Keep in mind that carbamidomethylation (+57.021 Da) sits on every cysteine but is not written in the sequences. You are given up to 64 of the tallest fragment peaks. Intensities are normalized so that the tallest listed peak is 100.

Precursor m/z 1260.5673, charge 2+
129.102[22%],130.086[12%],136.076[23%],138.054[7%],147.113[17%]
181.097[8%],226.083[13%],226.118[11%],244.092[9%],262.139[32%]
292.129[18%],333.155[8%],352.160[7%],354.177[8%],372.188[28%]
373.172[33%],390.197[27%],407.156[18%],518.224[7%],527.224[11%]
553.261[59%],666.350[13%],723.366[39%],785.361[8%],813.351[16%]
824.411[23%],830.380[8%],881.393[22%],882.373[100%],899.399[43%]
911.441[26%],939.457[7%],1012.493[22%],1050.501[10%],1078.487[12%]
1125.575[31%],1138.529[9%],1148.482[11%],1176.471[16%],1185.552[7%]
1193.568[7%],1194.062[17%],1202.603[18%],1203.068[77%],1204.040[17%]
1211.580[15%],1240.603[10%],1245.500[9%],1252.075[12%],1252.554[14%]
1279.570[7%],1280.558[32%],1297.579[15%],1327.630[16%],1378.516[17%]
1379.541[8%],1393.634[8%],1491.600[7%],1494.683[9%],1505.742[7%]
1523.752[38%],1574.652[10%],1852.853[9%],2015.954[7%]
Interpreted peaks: 147.113 is y1 +K; 262.139 is y2 +D; 390.197 is y3 +Q; 553.261 is y4 +Y; 666.350 is y5 +L; 723.366 is y6 +G; 824.411 is y7 +T; 911.441 is y8 +S; 1012.493 is y9 +T; 1125.575 is y10 +L; 1240.603 is y11 +D; 1327.630 is y12 +S; 1523.752 is y14 +PV; 333.155 is b3 +QGF; 830.380 is b7; 129.102 is y1-H2O; 130.086 is y1-NH3; 372.188 is y3-H2O; 373.172 is y3-NH3; 1505.742 is y14-H2O; 939.457 is y17-H3PO4(2+); 527.224 is b5-H2O; 813.351 is b7-NH3; 1176.471 is b10-NH3; 1297.579 is b12-H3PO4; 1378.516 is b12-NH3; 1491.600 is b13-NH3; 1138.529 is b21-H3PO4(2+); 1211.580 is parent-H3PO4(2+); 244.092 is int. QD; 292.129 is int. YQ; 407.156 is int. YQD; 136.076 is imm(Y)
Peptide: QGFPDRES[Phospho]PVSDLTSTGLYQDK (99%)
Modified residues: phosphorylation on S8; Molecular formula: C105H163N28O42P; Monoisotopic mass: 2519.1217 Da; Precursor mass error: -0.7 ppm; Bonds covered: 15 of 21; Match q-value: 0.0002; From protein: Microtubule-associated protein 1B (Map1b, P14873); Residues: 1431-1452; Neutral mass: 2519.120 Da

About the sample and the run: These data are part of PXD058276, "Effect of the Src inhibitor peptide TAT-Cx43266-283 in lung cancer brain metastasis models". The sample was prepared from Mus musculus. Experimental condition: extract: phosphopeptides (titanium dioxide enrichment). The protein sample was treated with trypsin for digestion. MS/MS acquired on Q Exactive.